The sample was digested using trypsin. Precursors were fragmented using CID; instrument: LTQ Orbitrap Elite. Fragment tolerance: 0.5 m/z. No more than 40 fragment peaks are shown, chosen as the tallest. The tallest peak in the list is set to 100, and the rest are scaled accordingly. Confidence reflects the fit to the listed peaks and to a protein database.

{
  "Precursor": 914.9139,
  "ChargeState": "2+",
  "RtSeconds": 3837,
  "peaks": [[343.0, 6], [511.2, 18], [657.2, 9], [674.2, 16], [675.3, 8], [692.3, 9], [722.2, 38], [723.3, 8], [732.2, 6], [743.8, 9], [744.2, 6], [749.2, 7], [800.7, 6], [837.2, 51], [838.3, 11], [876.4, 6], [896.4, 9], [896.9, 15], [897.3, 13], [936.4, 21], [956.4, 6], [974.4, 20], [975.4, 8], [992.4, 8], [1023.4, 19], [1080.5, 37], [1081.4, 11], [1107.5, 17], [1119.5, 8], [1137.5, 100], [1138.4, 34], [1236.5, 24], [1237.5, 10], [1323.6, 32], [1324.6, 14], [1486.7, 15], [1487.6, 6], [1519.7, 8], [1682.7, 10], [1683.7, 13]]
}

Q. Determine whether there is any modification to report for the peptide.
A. No, there is none to report.

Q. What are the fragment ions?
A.
| m/z | ion |
|---|---|
| 722.2 | y6 |
| 837.2 | y7 |
| 936.4 | y8 |
| 1023.4 | y9 |
| 1080.5 | y10 |
| 1137.5 | y11 |
| 1236.5 | y12 |
| 1323.6 | y13 |
| 1486.7 | y14 |
| 743.8 | y14^2+ |
| 800.7 | y15^2+ |
| 343.0 | b3 |
| 692.3 | b6 |
| 749.2 | b7 |
| 992.4 | b10 |
| 1107.5 | b11 |
| 1519.7 | b15 |
| 1682.7 | b16 |
| 1119.5 | y11-18 |
| 674.2 | b6-18 |
| 732.2 | b7-17 |
| 876.4 | b9-17 |
| 974.4 | b10-18 |
| 723.3 | y6 isotope |
| 838.3 | y7 isotope |
| 1081.4 | y10 isotope |
| 1138.4 | y11 isotope |
| 1237.5 | y12 isotope |
| 1324.6 | y13 isotope |
| 1487.6 | y14 isotope |

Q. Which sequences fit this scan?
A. DNIYSVGGSVDPEDAYK (confidence 99%)

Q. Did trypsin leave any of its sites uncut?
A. None were missed.